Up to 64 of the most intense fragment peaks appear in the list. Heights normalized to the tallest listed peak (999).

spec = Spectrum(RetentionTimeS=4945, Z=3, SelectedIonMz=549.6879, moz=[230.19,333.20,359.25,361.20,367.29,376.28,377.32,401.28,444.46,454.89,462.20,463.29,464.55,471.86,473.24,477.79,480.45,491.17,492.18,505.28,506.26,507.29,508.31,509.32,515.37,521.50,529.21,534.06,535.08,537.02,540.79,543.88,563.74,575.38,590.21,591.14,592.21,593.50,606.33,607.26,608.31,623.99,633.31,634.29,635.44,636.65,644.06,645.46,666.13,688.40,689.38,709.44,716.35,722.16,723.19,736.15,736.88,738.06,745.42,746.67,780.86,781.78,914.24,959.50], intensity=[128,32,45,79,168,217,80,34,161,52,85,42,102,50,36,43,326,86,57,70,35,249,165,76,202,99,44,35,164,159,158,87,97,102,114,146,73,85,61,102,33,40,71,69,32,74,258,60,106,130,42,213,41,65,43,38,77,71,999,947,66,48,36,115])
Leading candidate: (+229.16)-MTILPEK(+229.16)K(+229.16)
Probability: 0.99
Monoisotopic mass: 1646.0409 Da; Mass error: +0.6 ppm; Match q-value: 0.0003; Protein's organism: Homo sapiens; Neutral mass: 1646.042 Da; Order not fixed by the main ion series: P5-E6
Annotated peaks: a1 at 333.20 | y1-NH3 at 359.25 | b1 at 361.20 | y2++ at 367.29 | y1 at 376.28 | b2 at 462.20 | y4++ at 480.45 | y5++ at 537.02 | parent-H2O+++ at 543.88 | b3 at 575.38 | y6++ at 593.50 | y7++ at 644.06 | b4 at 688.40 | b4 iso1 at 689.38 | y4 at 959.50

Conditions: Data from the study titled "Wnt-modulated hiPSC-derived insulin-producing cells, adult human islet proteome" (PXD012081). The origin of the sample is Homo sapiens. Sample details: run type: fraction series; material: hiPSC-derived pancreatic endocrine cells and adult pancreatic islets (mixed in TMT pool); extract: basic pH reversed-phase peptide fraction. The proteins underwent trypsin digestion. The instrument in this experiment was Orbitrap Fusion; ions were fragmented by CID. The fragment scans are low resolution (about ±0.5 m/z).